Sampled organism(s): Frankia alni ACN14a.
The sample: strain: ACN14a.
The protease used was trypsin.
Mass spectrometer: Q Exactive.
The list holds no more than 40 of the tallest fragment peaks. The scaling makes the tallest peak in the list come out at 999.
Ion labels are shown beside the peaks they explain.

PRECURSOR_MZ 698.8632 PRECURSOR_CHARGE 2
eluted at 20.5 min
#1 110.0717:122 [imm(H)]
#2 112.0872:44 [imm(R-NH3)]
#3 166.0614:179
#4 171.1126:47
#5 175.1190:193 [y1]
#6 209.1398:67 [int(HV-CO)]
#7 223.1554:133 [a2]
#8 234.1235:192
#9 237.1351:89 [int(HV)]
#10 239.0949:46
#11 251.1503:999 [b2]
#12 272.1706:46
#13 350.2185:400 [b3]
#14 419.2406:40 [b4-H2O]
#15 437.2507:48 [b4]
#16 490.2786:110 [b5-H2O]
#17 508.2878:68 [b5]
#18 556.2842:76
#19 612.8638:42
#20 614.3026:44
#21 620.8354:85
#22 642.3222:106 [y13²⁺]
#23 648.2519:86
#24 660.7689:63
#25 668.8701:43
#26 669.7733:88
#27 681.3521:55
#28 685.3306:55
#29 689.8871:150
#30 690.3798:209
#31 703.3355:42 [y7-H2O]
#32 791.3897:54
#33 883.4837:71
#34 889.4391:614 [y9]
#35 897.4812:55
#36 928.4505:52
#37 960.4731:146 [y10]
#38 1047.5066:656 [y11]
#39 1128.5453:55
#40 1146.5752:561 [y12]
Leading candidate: LHVSAPAASESTAR
Chance of being right: 0.90
Molecular formula: C58H97N19O21
Monoisotopic mass: 1395.7106 Da
Precursor mass error: +0.9 ppm
Backbone bonds with an ion: 6 of 13
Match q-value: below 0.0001
Protein match: Iron-dependent repressor (dtxR, Q0RS91)
Protein positions: 34-47
Stretches of unproven order: P6-A13